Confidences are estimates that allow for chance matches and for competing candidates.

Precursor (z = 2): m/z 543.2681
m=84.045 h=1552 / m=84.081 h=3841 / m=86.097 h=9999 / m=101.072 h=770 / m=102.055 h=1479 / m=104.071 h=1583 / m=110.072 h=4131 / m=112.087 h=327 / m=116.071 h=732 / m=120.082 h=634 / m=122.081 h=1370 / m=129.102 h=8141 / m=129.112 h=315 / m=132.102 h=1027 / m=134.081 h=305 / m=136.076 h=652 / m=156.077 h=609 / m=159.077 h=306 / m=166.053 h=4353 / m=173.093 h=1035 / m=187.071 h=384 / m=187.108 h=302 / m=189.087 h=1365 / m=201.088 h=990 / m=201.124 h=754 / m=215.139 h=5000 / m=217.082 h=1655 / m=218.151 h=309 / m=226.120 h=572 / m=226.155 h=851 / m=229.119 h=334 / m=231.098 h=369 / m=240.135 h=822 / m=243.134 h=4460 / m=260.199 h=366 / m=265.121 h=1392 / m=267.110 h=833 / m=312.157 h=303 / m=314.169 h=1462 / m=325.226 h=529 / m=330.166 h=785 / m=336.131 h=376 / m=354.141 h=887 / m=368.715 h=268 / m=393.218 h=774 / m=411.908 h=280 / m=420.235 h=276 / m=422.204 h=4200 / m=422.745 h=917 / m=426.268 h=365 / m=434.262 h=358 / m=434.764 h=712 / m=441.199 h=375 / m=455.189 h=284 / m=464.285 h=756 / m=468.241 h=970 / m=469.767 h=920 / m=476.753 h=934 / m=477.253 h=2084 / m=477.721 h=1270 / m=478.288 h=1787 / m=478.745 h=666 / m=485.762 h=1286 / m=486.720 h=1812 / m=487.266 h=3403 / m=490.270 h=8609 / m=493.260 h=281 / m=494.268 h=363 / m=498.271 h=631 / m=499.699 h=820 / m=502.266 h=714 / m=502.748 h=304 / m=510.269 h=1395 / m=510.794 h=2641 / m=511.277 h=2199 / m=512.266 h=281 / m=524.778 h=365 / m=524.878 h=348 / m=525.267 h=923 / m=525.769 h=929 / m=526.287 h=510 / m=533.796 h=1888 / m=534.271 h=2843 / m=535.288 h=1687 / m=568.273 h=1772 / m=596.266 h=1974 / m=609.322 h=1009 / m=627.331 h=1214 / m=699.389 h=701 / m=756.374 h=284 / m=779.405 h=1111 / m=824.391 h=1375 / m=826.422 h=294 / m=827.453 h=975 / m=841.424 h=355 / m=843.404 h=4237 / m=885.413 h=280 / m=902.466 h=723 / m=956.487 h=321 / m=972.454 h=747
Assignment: LESEHPKVM(ox)
Confidence: very strong
Other candidates: n/a
Modifications: oxidation on M9
Elemental formula: C46H76N12O16S
Monoisotopic mass: 1084.5223 Da
Precursor mass error: -0.6 ppm
Share of listed intensity explained: 57%
Taxon: Homo sapiens
Observed mass: 1084.522 Da
Order taken from the database: none
What each peak is:
ion	m/z
immonium L/I	86.097
y4	490.270
a2	215.139
b2	243.134
y1	166.053
y7	843.404
y7²⁺	422.204
immonium H	110.072
immonium K-NH3	84.081
precursor-H2O²⁺	534.271
b5	596.266
y8²⁺	486.720
a5	568.273
int(ES)	217.082
immonium E-H2O	84.045
immonium E	102.055
y5²⁺	314.169
y2	265.121
int(ES-CO)	189.087
y8-H2O²⁺	477.721
y5	627.331
y7-CH4SO	779.405
int(SEH)	354.141
int(PK)	226.155
int(EH)	267.110
b3	330.166
y3	393.218
y2-CH4SO	201.124
y8	972.454
b8-H2O	902.466
int(PKV)	325.226
int(SEH-H2O)	336.131
b4-H2O	441.199
y4-CH4SO	426.268
b3-H2O	312.157
y6	756.374

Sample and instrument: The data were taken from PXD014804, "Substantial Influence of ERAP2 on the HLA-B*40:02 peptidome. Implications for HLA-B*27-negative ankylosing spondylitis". Taxonomy: Homo sapiens. The sample: strain: HMy2.C1R transfected with HLA-B*40:02; material: B lymphoblastoid cells; extract: HLA class I-bound peptides (W6/32 immunoaffinity, acid elution). Take into account that no protease digestion was applied to these peptides. MS instrument: Q Exactive | fragmentation: HCD.